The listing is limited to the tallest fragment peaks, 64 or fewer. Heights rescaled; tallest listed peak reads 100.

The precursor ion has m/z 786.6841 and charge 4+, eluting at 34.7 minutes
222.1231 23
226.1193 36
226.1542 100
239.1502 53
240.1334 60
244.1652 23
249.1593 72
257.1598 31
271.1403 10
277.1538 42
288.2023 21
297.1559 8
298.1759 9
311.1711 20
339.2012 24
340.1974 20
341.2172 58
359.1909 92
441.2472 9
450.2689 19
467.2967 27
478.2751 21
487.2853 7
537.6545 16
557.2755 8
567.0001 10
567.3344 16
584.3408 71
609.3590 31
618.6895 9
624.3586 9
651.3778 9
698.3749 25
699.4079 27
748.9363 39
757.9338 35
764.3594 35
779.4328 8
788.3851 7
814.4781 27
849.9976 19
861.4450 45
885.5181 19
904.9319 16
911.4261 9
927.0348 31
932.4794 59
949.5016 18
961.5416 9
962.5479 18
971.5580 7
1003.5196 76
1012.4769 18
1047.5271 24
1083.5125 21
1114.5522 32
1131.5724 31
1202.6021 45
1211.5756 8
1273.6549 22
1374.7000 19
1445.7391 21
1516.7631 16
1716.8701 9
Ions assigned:
226.1542,KP internal
359.1909,y3
1003.5196,y9
584.3408,y5
240.1334,b2-NH3
932.4794,y8
239.1502,b2-H2O
861.4450,y7
1202.6021,y11
748.9363,b14-H2O++
226.1193,QP internal
757.9338,b14++
1114.5522,y10-NH3
927.0348,b18-H2O++
609.3590,b11++
257.1598,b2
1131.5724,y10
814.4781,b15++
467.2967,b4
698.3749,y6
339.2012,QPL internal
1273.6549,y12
1445.7391,y14
311.1711,PVN internal
340.1974,NPK internal
849.9976,b16++
1374.7000,y13
450.2689,b4-NH3
885.5181,b17++
962.5479,b19-H2O++
1516.7631,y15
567.3344,b16+++ 13C
271.1403,AAQ internal
567.0001,b16+++
441.2472,PSQK internal
651.3778,b6
1716.8701,y17
624.3586,b18+++
298.1759,LPS internal
961.5416,b28+++
779.4328,b7
971.5580,b19++
487.2853,y4
Leading candidate: KQPLPSQKPVNPLSLAATAAQAAYNPKPDK
Estimated confidence: very high, 99%
Calculated monoisotopic mass: 3142.7139 Da
Bond coverage: 21 of 29
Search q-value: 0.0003
Measured neutral mass: 3142.707 Da
Residues the ladder does not order: K1-Q2, P3-L4, P5-S6, K8-N11, P12-L13, D29-K30

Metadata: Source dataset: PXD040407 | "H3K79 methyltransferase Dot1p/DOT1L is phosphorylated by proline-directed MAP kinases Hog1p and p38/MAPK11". Sample species: Saccharomyces cerevisiae. Sample conditions: material: purified Dot1p protein (gel band). Cleaved with trypsin. The mass spectrometer was Q Exactive HF.